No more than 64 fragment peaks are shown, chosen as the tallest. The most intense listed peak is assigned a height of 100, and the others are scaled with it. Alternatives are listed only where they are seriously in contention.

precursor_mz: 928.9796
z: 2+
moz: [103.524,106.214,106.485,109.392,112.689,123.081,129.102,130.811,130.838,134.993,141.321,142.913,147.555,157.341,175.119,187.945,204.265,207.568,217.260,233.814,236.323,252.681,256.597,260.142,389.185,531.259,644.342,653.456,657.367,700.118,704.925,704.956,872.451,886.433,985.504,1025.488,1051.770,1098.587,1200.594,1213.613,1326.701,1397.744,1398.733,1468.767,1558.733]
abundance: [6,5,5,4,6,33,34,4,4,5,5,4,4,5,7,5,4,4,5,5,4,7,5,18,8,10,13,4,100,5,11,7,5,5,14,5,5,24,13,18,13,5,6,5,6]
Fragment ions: y1 +R (175.119), y6 (657.367), y8 +ND (886.433), y9 +V (985.504), y10 +I (1098.587), y11 +D (1213.613), y12 +L (1326.701), y13 +A (1397.744), y14 +A (1468.767), b2 +MK (260.142), b3 +E (389.185), b5 +AA (531.259), b6 +L (644.342), b8 +DI (872.451), b11 +VND (1200.594)
Best candidate: MKEAALDIVNDPNGITR [very strong]
Modified residues: none; Molecular formula: C78H133N23O27S; Precursor error: -0.8 ppm; Explained intensity: 55%; Backbone bonds with an ion: 10 of 16; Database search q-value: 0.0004; Protein's organism: Synechocystis sp.; Measured neutral mass: 1855.945 Da; Order taken from the database: M1-K2, N10-D11, P12-T16

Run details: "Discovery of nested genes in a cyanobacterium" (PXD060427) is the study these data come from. Species: Synechocystis sp. PCC 6803. Protein cleavage by trypsin. Instrument of acquisition: Q Exactive HF. Peaks come from MaxQuant's processed lists, in which most multiply charged fragments are given as 1+.